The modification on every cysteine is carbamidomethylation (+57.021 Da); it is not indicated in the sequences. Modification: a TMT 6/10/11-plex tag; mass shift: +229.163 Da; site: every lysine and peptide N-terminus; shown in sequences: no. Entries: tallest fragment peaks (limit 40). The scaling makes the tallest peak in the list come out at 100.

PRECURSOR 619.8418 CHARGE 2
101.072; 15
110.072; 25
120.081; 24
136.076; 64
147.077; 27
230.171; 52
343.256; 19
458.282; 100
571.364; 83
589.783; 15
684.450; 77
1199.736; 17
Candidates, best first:
1. IDILYTGSQ - high, 99%
Modifications: only the fixed ones | Formula: C53[13C]4H92N11[15N]O18 | Mass error: -5.4 ppm | Bonds covered: 5 of 8 | Precursor neutral mass: 1237.669 Da | Order not shown by the fragments: Y5-S8
Labelled peaks:
147.08,y1
343.26,b1
458.28,b2
571.36,b3
684.45,b4
101.07,imm Q
136.08,imm Y
230.17,whole tag

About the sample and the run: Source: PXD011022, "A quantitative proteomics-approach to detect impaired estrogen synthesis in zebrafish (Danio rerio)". The sample under study is from Danio rerio. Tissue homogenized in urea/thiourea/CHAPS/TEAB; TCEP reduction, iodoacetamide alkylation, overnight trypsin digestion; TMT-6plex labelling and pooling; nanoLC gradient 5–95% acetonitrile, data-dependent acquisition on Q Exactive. Recorded for this sample: material: liver; time: 21 days exposure. Cleaved with trypsin. Acquisition was done on Q Exactive.